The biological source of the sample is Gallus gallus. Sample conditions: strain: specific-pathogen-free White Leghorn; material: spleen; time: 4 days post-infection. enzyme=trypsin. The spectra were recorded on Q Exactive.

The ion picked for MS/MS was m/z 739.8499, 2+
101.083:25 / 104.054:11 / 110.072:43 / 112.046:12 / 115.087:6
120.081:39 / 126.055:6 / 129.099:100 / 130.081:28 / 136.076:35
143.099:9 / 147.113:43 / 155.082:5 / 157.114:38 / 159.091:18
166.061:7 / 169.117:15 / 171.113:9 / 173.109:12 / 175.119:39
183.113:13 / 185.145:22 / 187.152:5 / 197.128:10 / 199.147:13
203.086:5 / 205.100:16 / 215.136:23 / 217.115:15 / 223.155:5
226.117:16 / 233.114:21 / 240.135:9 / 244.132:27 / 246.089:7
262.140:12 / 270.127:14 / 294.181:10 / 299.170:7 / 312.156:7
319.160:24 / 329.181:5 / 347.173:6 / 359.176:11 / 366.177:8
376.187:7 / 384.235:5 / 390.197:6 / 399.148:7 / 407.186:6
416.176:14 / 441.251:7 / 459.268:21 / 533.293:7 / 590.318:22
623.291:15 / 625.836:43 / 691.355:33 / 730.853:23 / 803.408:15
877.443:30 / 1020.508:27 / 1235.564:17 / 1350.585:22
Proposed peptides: {"KDGDWWTGTLGDK": 0.99}
Monoisotopic mass: 1477.6838 Da; Intensity explained: 28%; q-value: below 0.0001; From protein: Intersectin-1 (ITSN1, A0A8V0YF29); Taxon: Gallus gallus; Measured neutral mass: 1477.685 Da; Residues whose order the peaks leave open: G3-D4, T9-L10
Peak annotations: y1 = 147.113; y7 = 691.355; y8 = 877.443; b2 = 244.132; y3 = 319.160; precursor-18(2+) = 730.853; y6 = 590.318; y12 = 1350.585; immonium W = 159.091; y11 = 1235.564; b2-18 = 226.117; b4 = 416.176; y2 = 262.140; y5 = 533.293; b4-17 = 399.148; GTLG internal = 329.181